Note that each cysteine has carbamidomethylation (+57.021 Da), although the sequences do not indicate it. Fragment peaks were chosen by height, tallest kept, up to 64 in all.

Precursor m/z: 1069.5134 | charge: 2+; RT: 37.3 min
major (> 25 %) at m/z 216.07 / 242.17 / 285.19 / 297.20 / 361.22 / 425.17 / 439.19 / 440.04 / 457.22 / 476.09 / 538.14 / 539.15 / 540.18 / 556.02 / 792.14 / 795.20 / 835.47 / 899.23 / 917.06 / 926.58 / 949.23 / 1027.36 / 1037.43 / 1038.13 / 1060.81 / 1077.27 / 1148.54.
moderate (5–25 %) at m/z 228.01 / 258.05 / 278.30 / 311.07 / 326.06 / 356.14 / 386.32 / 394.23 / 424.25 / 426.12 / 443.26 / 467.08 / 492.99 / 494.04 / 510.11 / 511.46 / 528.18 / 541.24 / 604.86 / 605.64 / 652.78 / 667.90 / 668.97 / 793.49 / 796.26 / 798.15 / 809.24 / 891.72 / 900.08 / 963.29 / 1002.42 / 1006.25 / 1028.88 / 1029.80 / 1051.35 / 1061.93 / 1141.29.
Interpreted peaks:
242.17 b3
356.14 b4
425.17 y3
426.12 y3 isotope
439.19 b5-H2O
457.22 b5
540.18 y4
792.14 y13²⁺
798.15 y6
899.23 y7
900.08 y7 isotope
926.58 b9
1027.36 y8
1060.81 precursor-H2O²⁺
Peptide: AGINTVQELANKTEEDM[Oxidation]MK (leaning); else AGINTVQELANKTEEDMM[Oxidation]K (doubtful)
The site of the modification is ambiguous.
Protein match: DNA-directed RNA polymerase subunit alpha (rpoA, P20429); Residues: 269-287; Species: Bacillus subtilis; Precursor neutral mass: 2137.012 Da

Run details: The origin of the sample is Bacillus subtilis subsp. subtilis NCIB 3610 = ATCC 6051 = DSM 10. Sample details: strain: NCIB 3610; material: pellicle biofilm cells; time: 32 h. Enzyme used for proteolysis: trypsin. The technique used to fragment the peptides was HCD. Fragment m/z values are accurate only to about 0.5.